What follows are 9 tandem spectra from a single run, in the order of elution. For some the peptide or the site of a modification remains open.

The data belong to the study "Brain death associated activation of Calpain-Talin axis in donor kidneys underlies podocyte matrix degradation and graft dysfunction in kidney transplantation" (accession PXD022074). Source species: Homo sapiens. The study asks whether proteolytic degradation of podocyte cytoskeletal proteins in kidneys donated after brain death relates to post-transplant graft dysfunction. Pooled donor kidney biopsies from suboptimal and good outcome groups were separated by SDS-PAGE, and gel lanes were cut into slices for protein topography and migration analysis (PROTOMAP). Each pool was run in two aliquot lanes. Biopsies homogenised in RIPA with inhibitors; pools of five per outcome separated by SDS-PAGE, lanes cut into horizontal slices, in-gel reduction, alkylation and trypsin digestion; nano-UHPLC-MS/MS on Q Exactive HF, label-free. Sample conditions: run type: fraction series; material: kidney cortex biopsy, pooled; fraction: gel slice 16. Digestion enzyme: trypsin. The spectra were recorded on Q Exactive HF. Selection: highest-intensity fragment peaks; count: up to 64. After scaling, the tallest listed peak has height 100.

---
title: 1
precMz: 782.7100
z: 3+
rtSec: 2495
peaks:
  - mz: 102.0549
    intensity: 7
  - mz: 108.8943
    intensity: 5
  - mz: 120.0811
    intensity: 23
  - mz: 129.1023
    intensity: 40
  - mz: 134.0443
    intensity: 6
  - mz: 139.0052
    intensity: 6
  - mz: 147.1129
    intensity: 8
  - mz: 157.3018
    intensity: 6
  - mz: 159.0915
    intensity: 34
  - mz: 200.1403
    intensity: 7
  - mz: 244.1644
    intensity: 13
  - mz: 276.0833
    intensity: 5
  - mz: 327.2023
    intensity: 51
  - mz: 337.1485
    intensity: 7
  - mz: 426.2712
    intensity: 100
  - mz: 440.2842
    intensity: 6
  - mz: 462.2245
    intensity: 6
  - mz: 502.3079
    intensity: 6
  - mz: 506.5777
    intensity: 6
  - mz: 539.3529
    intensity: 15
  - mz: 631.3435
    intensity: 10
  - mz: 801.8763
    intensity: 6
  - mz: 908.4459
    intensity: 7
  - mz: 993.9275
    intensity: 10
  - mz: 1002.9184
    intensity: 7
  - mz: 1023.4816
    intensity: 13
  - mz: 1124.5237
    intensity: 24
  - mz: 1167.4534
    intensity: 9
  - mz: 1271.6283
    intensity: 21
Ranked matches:
1) QAVKETC[+57.0215]AWFTDNYEQARK as its M+1 isotope [0.90]
Peak labels:
102.0549,imm(E)
120.0811,imm(F)
129.1023,y1-H2O
147.1129,y1
159.0915,imm(W)
502.3079,y4
631.3435,y5
908.4459,y7
1023.4816,y8
1124.5237,y9

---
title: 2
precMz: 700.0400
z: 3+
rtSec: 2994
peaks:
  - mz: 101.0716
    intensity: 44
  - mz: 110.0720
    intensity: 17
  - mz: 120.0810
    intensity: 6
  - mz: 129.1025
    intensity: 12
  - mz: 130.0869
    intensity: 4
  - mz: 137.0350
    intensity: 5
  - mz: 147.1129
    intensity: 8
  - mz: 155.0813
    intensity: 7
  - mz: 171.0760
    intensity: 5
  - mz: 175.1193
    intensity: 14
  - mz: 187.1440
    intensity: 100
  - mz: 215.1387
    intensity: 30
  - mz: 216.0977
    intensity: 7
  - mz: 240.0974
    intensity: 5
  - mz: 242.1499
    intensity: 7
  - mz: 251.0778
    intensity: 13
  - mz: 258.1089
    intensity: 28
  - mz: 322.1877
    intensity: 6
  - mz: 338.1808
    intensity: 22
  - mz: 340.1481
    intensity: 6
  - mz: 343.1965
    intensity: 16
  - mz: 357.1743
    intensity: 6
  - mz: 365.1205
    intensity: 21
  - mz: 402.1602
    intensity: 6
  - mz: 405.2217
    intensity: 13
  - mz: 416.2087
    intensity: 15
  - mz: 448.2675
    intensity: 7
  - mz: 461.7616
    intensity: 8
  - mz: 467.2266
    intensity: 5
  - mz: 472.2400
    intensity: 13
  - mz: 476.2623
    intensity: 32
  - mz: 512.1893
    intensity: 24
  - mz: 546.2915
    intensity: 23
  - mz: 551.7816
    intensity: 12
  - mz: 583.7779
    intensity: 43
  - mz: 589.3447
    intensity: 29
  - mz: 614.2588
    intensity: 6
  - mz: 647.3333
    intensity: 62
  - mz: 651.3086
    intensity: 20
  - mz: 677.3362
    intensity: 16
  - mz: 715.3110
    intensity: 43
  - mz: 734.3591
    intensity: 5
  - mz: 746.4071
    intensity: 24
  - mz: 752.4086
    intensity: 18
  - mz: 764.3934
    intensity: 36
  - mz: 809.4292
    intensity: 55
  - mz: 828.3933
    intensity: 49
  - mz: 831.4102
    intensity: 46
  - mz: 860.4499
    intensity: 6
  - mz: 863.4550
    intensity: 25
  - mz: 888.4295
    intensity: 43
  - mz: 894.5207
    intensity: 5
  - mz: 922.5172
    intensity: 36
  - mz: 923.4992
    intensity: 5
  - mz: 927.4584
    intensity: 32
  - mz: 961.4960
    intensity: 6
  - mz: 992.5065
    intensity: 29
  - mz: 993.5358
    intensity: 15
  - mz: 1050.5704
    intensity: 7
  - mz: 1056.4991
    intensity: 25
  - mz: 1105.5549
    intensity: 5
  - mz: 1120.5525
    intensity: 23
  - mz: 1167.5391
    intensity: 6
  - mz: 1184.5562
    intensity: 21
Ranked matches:
1) [+26.0157]-AGIAHLYGIAGSTNVTGDQVK [0.60]
Peak labels:
101.0716,imm(Q)
110.0720,imm(H)
129.1025,y1-H2O
130.0869,y1-NH3
147.1129,y1
155.0813,b2
216.0977,int(AGS)
242.1499,int(GIA)
322.1877,int(IAH)
402.1602,int(TGDQ)
405.2217,b8²⁺
448.2675,a5
461.7616,b9²⁺
472.2400,y4-NH3
476.2623,b5
546.2915,y5
589.3447,b6
647.3333,y6
746.4071,y7
752.4086,b7
809.4292,b8
860.4499,y8
894.5207,a9
922.5172,b9
961.4960,y9
992.5065,y20-NH3²⁺
993.5358,b10
1050.5704,b11
1105.5549,y11

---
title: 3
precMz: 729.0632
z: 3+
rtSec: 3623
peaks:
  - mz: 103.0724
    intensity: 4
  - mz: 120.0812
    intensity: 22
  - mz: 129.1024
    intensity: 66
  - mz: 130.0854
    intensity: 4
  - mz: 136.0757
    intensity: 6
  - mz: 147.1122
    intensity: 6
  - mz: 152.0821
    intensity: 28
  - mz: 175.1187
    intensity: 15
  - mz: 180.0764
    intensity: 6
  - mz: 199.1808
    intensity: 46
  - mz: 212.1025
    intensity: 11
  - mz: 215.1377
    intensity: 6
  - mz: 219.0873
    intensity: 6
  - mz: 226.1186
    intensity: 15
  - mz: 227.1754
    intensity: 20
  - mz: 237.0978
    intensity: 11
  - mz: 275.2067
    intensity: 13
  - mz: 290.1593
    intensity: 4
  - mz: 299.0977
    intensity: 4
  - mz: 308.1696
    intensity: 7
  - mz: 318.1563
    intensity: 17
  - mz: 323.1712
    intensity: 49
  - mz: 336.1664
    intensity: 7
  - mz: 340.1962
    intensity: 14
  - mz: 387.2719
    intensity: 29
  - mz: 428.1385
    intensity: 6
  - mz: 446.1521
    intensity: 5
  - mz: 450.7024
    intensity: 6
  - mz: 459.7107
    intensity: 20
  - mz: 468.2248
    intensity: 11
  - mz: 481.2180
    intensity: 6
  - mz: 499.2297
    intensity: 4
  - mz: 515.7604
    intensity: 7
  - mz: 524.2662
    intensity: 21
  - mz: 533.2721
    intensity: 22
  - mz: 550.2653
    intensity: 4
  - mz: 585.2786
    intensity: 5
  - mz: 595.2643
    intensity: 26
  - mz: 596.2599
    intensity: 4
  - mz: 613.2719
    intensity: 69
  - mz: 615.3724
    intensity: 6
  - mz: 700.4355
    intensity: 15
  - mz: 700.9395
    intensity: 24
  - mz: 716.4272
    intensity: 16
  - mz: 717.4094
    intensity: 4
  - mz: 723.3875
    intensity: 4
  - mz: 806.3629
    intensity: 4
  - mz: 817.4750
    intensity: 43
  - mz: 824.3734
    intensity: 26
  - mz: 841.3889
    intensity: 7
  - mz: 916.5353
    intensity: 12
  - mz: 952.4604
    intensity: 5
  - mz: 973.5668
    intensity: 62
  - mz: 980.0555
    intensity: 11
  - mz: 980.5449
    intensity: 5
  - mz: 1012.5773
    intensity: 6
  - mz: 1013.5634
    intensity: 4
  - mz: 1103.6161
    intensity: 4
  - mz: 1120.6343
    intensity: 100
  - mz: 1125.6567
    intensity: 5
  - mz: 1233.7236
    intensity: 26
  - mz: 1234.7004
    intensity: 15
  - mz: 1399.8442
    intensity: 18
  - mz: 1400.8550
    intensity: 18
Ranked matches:
1) [+42.0106]-HGVYNPNKIFGVTTLDIVR [0.90]
Peak labels:
120.0812,imm(F)
136.0757,imm(Y)
152.0821,a1
175.1187,y1
180.0764,b1
212.1025,int(NP)
215.1377,int(TL)
219.0873,b2-H2O
237.0978,b2
308.1696,a3
318.1563,b3-H2O
336.1664,b3
340.1962,int(PNK)
387.2719,y3
468.2248,b8-NH3²⁺
481.2180,b4-H2O
499.2297,b4
524.2662,b9-H2O²⁺
533.2721,b9²⁺
585.2786,a5
595.2643,b5-H2O
613.2719,b5
716.4272,y6
723.3875,prec-NH3³⁺
806.3629,b7-H2O
817.4750,y7
824.3734,b7
916.5353,y8
952.4604,b8
973.5668,y9
1103.6161,y10-NH3
1120.6343,y10
1233.7236,y11

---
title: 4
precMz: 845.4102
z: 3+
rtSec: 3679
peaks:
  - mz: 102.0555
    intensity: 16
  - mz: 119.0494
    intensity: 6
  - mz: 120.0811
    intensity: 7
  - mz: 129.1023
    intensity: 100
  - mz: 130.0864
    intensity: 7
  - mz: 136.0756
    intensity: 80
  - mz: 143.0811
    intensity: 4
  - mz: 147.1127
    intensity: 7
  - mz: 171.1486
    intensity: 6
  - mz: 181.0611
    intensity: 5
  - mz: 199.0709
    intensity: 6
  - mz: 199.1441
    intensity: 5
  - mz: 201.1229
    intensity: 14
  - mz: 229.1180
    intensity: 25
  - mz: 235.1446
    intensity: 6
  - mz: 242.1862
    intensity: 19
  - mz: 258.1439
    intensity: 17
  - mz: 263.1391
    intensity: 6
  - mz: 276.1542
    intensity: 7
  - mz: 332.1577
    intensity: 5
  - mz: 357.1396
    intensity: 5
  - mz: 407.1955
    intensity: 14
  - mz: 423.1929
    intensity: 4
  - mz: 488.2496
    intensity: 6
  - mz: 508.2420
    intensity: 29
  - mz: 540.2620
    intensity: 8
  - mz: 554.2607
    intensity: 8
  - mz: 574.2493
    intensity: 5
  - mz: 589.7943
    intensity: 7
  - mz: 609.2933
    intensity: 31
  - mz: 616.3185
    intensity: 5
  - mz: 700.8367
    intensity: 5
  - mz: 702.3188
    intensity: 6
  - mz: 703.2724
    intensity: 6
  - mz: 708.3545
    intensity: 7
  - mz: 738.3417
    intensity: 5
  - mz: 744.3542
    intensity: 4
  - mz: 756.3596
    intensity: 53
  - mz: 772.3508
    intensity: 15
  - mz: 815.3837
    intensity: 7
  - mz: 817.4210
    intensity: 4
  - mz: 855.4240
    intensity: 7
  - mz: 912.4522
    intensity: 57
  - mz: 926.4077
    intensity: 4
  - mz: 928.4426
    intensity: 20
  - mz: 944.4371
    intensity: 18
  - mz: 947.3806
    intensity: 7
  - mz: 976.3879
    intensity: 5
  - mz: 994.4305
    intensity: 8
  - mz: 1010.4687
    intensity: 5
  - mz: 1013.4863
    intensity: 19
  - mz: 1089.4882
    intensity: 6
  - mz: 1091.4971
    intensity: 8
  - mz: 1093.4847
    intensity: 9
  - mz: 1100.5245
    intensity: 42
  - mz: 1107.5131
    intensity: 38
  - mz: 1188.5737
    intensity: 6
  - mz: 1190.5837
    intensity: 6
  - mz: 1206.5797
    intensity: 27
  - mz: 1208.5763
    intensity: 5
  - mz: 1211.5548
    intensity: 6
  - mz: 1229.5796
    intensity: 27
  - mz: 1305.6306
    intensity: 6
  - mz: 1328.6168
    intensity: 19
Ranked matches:
1) IKW[+15.9949]GDAGAEYVVESTGVFTTMEK [0.70]
Peak labels:
102.0555,imm(E)
120.0811,imm(F)
129.1023,y1-H2O
130.0864,y1-NH3
136.0756,imm(Y)
147.1127,y1
171.1486,int(VV-CO)
199.1441,int(VV)
201.1229,int(VE-CO)
229.1180,int(VE)
235.1446,int(YV-CO)
242.1862,b2
258.1439,y2-H2O
263.1391,int(YV)
276.1542,y2
407.1955,y3
508.2420,y4
554.2607,b10²⁺
609.2933,y5
616.3185,b5
738.3417,y6-H2O
744.3542,b7
756.3596,y6
855.4240,y7
912.4522,y8
944.4371,b9
1013.4863,y9
1089.4882,b10-H2O
1100.5245,y10
1107.5131,b10
1188.5737,b11-H2O
1206.5797,b11
1211.5548,y11-H2O
1229.5796,y11
1305.6306,b12
1328.6168,y12

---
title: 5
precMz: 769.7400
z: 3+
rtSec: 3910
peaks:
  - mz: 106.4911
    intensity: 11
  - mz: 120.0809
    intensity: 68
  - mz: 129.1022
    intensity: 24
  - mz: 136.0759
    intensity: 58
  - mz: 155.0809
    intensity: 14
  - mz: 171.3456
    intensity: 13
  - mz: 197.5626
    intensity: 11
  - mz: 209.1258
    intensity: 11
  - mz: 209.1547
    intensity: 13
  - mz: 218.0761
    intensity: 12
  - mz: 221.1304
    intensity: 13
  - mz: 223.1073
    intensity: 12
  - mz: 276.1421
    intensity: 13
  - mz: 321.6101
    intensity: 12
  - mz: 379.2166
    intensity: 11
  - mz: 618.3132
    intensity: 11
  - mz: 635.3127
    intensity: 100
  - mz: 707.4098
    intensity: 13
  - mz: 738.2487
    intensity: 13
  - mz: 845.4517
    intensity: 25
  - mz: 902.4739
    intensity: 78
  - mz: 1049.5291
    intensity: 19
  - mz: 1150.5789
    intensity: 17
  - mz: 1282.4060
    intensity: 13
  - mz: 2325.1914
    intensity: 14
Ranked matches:
1) YSEGIKHVLQTFGPIPEFSR as its M+2 isotope [0.90]
Peak labels:
120.0809,imm(F)
136.0759,imm(Y)
155.0809,int(GP)
223.1073,a2
635.3127,y5
845.4517,y7
902.4739,y8
1049.5291,y9
1150.5789,y10

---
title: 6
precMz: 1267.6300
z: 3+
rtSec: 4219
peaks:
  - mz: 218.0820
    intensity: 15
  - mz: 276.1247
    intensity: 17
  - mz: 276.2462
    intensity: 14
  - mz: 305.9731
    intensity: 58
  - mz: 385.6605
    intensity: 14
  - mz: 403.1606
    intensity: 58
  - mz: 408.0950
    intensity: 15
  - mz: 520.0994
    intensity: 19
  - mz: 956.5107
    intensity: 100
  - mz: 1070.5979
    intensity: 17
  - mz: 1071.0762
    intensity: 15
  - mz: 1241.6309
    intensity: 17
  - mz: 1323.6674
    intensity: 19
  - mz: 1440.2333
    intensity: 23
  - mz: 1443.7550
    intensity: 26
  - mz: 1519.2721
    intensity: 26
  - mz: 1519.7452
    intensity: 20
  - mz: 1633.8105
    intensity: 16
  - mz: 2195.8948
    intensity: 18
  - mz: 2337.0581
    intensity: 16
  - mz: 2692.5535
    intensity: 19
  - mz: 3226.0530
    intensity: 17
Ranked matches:
1) EYQLNDSAAYYLNDLDRIAQPNYIPTQQDVLR as its M+1 isotope [0.60]
Peak labels:
403.1606,b3-H2O
956.5107,y8
1440.2333,y24²⁺
1443.7550,y12
1519.2721,y26²⁺
1633.8105,y28²⁺

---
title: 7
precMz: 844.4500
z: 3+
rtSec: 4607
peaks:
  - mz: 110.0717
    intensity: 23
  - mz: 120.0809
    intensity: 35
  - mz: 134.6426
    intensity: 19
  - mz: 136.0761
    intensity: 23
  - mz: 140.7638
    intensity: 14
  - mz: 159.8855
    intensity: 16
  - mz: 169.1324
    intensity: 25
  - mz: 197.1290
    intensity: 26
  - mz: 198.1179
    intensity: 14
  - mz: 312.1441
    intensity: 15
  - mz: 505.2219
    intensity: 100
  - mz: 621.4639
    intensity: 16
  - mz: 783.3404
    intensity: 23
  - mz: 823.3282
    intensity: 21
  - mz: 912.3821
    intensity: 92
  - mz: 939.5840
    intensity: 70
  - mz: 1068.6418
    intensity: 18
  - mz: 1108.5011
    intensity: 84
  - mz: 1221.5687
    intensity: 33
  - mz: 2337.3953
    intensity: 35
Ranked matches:
1) [+42.0106]-AWRDPDEPVLLEEPVVLALAEK [0.35]
Peak labels:
169.1324,int(PV-CO)
197.1290,int(PV)
505.2219,b8²⁺
783.3404,b6
912.3821,b7
939.5840,y9
1108.5011,b9

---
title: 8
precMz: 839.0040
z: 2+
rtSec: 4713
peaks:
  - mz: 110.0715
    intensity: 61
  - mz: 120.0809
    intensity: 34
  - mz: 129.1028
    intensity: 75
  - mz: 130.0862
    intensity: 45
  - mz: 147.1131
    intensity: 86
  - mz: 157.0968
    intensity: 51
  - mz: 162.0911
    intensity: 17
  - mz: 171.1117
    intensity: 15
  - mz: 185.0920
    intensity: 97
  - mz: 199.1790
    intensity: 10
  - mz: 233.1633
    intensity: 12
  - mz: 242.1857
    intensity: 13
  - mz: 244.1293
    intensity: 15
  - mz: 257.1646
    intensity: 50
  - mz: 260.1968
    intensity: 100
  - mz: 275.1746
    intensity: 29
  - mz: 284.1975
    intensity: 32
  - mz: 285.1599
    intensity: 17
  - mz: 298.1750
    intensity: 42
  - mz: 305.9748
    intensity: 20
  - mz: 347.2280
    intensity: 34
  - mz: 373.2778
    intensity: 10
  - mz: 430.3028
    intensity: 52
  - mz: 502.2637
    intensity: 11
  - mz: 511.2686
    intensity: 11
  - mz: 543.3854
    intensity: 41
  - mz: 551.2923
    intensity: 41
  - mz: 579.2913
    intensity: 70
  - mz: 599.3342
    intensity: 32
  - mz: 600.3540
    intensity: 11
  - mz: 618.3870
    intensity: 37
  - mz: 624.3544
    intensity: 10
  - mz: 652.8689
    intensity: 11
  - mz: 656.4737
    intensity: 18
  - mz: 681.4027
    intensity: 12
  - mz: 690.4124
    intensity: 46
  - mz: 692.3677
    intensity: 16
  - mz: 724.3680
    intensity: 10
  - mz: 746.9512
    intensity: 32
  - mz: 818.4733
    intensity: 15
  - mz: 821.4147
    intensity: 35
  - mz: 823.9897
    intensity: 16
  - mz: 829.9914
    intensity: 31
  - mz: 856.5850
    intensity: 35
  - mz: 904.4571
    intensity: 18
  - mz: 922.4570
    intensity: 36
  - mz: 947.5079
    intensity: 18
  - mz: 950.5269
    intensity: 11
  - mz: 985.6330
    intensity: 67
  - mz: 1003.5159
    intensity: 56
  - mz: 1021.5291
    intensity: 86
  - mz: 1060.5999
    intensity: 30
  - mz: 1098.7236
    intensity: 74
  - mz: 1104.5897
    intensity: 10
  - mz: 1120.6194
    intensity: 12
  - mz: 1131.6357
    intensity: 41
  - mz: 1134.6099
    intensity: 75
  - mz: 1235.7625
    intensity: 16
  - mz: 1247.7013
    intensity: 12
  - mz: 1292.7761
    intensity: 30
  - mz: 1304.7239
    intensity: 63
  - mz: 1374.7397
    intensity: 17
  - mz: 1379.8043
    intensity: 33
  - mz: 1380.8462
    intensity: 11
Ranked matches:
1) [+26.0157]-SALSGHLETVILGLLK [0.60]
Peak labels:
110.0715,imm(H)
129.1028,y1-H2O
130.0862,y1-NH3
147.1131,y1
157.0968,a2
171.1117,int(LG)
185.0920,b2
242.1857,y2-H2O
260.1968,y2
284.1975,int(ILG)
298.1750,b3
373.2778,y3
430.3028,y4
502.2637,b10-H2O²⁺
511.2686,b10²⁺
543.3854,y5
551.2923,a6
579.2913,b6
618.3870,y11²⁺
624.3544,b12²⁺
652.8689,b13²⁺
656.4737,y6
681.4027,y13-H2O²⁺
690.4124,y13²⁺
692.3677,b7
746.9512,y14²⁺
821.4147,b8
829.9914,prec-H2O²⁺
856.5850,y8
904.4571,b9-H2O
922.4570,b9
985.6330,y9
1003.5159,b10-H2O
1021.5291,b10
1098.7236,y10
1134.6099,b11
1235.7625,y11
1247.7013,b12
1292.7761,y12
1304.7239,b13
1379.8043,y13

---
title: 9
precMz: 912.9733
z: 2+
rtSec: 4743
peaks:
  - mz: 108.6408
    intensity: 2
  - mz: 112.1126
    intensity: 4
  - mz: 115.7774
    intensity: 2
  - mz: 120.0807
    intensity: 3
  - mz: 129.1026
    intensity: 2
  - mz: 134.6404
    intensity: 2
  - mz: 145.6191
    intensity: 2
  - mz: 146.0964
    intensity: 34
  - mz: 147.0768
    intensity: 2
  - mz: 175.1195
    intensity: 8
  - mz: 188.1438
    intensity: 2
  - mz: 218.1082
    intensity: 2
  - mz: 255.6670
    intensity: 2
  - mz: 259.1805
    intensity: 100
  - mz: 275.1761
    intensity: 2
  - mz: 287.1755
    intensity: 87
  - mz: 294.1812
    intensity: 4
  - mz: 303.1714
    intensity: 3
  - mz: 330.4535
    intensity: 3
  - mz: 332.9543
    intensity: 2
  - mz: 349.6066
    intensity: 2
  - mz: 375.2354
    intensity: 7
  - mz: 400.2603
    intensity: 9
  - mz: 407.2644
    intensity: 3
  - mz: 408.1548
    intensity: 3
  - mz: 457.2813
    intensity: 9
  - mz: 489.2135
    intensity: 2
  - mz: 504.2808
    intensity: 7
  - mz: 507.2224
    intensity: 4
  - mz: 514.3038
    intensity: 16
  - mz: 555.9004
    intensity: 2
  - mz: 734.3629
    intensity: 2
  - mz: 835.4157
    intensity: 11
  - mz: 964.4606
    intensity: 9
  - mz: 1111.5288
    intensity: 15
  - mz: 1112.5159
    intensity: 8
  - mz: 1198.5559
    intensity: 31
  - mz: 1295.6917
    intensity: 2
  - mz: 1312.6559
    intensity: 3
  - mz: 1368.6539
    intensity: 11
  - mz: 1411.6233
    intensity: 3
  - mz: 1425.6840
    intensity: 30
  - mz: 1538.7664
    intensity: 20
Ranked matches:
1) [+26.0157]-LFIGGLSFETTEESLR [0.85]
Peak labels:
112.1126,a1
120.0807,imm(F)
175.1195,y1
259.1805,a2
287.1755,b2
375.2354,y3
400.2603,b3
457.2813,b4
504.2808,y4
514.3038,b5
734.3629,y6
835.4157,y7
964.4606,y8
1111.5288,y9
1198.5559,y10
1368.6539,y12
1425.6840,y13
1538.7664,y14